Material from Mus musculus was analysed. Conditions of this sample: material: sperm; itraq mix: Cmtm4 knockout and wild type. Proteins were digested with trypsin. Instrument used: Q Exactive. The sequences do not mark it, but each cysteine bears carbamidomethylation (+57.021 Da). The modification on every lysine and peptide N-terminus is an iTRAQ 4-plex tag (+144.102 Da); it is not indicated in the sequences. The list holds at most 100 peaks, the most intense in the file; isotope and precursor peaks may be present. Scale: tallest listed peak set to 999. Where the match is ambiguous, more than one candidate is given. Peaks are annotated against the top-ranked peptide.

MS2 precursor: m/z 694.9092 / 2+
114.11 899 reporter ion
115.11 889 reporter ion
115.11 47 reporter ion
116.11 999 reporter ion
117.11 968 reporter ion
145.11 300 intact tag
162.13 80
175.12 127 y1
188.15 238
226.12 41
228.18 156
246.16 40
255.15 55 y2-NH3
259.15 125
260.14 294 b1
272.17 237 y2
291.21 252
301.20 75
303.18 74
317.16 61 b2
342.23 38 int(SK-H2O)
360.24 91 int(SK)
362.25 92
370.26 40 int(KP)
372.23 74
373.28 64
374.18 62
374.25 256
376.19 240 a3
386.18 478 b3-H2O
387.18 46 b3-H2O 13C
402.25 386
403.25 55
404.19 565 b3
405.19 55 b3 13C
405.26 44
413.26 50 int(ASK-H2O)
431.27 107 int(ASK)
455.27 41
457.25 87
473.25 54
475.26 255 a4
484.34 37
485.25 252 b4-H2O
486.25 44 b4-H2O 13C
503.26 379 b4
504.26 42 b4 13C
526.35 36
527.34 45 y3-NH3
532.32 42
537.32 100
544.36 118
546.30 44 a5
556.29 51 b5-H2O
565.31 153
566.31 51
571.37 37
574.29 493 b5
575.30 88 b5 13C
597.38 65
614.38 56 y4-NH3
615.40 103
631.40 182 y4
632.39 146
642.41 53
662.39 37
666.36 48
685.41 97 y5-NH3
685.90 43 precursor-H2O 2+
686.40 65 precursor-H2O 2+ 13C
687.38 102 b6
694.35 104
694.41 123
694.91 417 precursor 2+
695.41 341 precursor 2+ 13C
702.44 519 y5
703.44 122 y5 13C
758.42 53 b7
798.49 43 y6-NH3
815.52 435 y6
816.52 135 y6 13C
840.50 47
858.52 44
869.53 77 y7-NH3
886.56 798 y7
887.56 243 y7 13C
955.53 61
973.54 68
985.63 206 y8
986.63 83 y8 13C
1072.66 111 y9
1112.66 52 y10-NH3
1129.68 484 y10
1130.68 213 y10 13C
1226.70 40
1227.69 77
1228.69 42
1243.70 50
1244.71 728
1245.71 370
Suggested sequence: DGSVAIASKPR
Posterior probability: 99%
Mods: only the fixed ones
Chemical formula: C54[13C]6H105N17[15N]2O18
Monoisotopic mass: 1387.8027 Da
Cleavages seen: 9 of 10
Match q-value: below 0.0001
Protein match: Succinyl-CoA:3-ketoacid coenzyme A transferase 1, mitochondrial (Oxct1, Q9D0K2)
Position in protein: 177-187
Species: Mus musculus
Residues the ladder does not order: S8-K9